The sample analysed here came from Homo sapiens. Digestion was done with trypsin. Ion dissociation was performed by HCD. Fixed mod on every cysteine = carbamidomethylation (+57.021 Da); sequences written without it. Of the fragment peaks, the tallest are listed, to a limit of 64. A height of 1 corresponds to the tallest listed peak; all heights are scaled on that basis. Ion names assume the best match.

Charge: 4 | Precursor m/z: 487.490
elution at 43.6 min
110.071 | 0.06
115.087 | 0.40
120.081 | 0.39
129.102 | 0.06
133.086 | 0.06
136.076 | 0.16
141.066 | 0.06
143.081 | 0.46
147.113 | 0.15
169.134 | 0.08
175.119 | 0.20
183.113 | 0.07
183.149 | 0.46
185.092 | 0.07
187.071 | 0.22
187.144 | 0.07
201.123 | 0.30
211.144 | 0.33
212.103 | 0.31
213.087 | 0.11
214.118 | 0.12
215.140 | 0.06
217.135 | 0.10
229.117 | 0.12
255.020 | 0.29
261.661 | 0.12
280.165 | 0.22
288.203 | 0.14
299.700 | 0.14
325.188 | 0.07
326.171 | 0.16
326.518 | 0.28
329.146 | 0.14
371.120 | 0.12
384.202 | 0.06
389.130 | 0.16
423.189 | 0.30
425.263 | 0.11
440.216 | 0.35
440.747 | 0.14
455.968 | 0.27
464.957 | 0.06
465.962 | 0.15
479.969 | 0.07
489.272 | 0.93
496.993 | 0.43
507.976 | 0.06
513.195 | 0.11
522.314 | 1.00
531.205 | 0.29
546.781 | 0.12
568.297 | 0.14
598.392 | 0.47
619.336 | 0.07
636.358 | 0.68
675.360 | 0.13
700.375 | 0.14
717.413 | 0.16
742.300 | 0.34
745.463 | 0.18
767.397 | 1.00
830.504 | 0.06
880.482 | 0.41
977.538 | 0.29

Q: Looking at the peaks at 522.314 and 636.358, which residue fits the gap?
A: The gap amounts to 114.044; the matching residue is asparagine (N) at residue mass 114.043.

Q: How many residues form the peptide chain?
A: 18 residues.

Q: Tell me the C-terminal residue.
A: R, arginine.

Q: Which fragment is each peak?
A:
175.119 → y1 +R
288.203 → y2 +I
425.263 → y3 +H
522.314 → y4 +P
261.661 → y4(2+)
636.358 → y5 +N
767.397 → y6 +M
384.202 → y6(2+)
880.482 → y7 +L
440.747 → y7(2+)
977.538 → y8 +P
489.272 → y8(2+)
326.518 → y8(3+)
546.781 → y9(2+) +D
143.081 → b2 +AA
214.118 → b3 +A
329.146 → b4 +D
531.205 → b6 +SD
742.300 → b8 +PN
619.336 → y5-NH3
513.195 → b6-H2O
115.087 → a2
183.149 → internal PL-CO
185.092 → internal DP-CO
187.071 → internal AD
201.123 → internal LD-CO
211.144 → internal PL
212.103 → internal PN
213.087 → internal DP
229.117 → internal LD
325.188 → internal PNL
326.171 → internal LDP
389.130 → internal ADSD
440.216 → internal DPNL
110.071 → H immonium

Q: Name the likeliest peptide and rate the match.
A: {"AAADSDPNLDPLMNPHIR": 0.99}

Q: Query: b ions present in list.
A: b2, b3, b4, b6 and b8.

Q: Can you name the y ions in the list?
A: y1, y2, y3, y4, y5, y6, y7, y8 and y9.

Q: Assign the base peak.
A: m/z 522.314 is labelled y4, which refers to the last 4 residues (PHIR), charge 1+.